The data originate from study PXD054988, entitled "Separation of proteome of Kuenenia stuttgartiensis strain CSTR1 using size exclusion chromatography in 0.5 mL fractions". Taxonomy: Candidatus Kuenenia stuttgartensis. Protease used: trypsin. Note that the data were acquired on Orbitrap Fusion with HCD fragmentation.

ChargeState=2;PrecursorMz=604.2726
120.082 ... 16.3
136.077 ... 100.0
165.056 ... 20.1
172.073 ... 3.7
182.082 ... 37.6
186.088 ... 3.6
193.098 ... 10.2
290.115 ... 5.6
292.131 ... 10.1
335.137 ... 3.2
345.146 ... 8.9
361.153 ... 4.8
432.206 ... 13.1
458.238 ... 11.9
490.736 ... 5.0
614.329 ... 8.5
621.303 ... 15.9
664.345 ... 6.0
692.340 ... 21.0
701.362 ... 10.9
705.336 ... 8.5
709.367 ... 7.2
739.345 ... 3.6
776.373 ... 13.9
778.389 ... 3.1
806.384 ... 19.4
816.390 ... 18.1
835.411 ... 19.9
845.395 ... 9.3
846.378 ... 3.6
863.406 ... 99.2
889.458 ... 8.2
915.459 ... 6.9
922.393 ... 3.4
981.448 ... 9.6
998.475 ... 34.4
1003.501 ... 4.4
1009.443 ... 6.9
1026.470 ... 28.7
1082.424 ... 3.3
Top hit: TRAEYANGYY (prob. 0.99)
Modifications: none; Formula: C54H74N14O18; Calculated monoisotopic mass: 1206.5306 Da; Share of listed intensity explained: 72%; Bond coverage: 6 of 9; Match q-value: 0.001; Cleavage: one end was not made by the enzyme
Assignments:
- imm. Y, 136.077
- NG internal, 172.073
- y1, 182.082
- AN internal, 186.088
- NGY internal, 335.137
- y2, 345.146
- b8++, 432.206
- b4, 458.238
- b5, 621.303
- a6, 664.345
- b6, 692.340
- a7, 778.389
- b7, 806.384
- a8, 835.411
- b8-H2O, 845.395
- b8-NH3, 846.378
- b8, 863.406
- a9, 998.475
- b9-NH3, 1009.443
- b9, 1026.470